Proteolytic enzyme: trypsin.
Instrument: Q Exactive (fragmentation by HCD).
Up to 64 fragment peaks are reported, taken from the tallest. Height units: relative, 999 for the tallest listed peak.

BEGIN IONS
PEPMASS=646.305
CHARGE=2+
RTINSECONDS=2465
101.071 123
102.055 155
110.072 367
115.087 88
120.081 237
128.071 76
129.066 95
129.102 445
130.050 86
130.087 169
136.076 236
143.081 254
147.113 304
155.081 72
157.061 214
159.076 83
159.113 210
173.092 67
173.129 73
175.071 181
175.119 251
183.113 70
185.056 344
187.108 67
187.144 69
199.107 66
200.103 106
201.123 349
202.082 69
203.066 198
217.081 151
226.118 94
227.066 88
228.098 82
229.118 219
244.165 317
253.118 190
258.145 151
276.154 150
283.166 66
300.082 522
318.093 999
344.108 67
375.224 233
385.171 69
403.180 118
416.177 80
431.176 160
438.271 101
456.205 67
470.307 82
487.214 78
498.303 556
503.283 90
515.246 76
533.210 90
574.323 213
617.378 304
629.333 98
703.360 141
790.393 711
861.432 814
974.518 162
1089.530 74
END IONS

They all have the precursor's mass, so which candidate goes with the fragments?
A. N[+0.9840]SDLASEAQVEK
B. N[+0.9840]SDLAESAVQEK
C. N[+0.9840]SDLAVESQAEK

(A)
b and y ions matched: 13 for A, 11 for B and 9 for C.

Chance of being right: 0.98
Assignments: y1 (147.11) | y2 (276.15) | y3 (375.22) | y4 (503.28) | y5 (574.32) | y6 (703.36) | y7 (790.39) | y8 (861.43) | y9 (974.52) | y10 (1089.53) | b2 (203.07) | b3 (318.09) | b4 (431.18) | y1-H2O (129.10) | y1-NH3 (130.09) | y2-H2O (258.15) | b2-H2O (185.06) | b3-H2O (300.08) | a2 (175.07) | a4 (403.18) | AS internal (159.08) | AQ internal (200.10) | DL-CO internal (201.12) | SE internal (217.08) | DL internal (229.12) | SEAQ internal (416.18) | immonium Q (101.07) | immonium E (102.06)